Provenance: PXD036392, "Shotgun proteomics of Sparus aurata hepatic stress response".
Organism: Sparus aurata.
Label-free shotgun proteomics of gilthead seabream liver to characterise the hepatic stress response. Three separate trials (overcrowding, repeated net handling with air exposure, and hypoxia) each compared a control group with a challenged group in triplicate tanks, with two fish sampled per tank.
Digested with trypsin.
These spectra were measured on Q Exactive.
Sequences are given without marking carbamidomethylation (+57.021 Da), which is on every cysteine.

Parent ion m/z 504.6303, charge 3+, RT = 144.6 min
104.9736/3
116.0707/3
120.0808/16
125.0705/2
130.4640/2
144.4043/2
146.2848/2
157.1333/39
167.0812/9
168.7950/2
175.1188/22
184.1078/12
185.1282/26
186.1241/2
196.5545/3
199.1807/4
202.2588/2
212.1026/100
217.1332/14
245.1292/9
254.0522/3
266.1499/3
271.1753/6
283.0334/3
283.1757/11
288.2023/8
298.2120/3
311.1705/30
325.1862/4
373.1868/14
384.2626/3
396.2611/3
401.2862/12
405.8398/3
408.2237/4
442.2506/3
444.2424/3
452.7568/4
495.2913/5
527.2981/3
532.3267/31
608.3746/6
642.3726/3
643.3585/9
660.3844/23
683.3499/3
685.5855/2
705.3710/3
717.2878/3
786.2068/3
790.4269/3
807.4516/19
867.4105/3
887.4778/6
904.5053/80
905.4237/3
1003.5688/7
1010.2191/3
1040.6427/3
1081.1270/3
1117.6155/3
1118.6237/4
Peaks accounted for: [(120.08, "immonium F"), (157.13, "a2"), (175.12, "y1"), (184.11, "PN-CO internal"), (185.13, "b2"), (212.10, "PN internal"), (217.13, "PF-CO internal"), (245.13, "PF internal"), (271.18, "y2-NH3"), (288.20, "y2"), (298.21, "b3"), (311.17, "PNV internal"), (325.19, "IPN internal"), (373.19, "PFQ internal"), (384.26, "y3-NH3"), (401.29, "y3"), (408.22, "PNVP internal"), (444.24, "y7-NH3++"), (452.76, "y7++"), (532.33, "y4"), (608.37, "b6"), (643.36, "y5-NH3"), (660.38, "y5"), (683.35, "PNVPFQ internal"), (790.43, "y6-NH3"), (807.45, "y6"), (887.48, "y7-NH3"), (904.51, "y7"), (1003.57, "y8"), (1117.62, "y9")]
Ranking: {"ALIPNVPFQMLLR": "99%"}
Precursor error: -0.2 ppm | Intensity explained: 83% | Bonds covered: 11 of 12 | Source protein: Pyruvate carboxylase (PC, A0A671YZ76) | Stretches of unproven order: A1-L2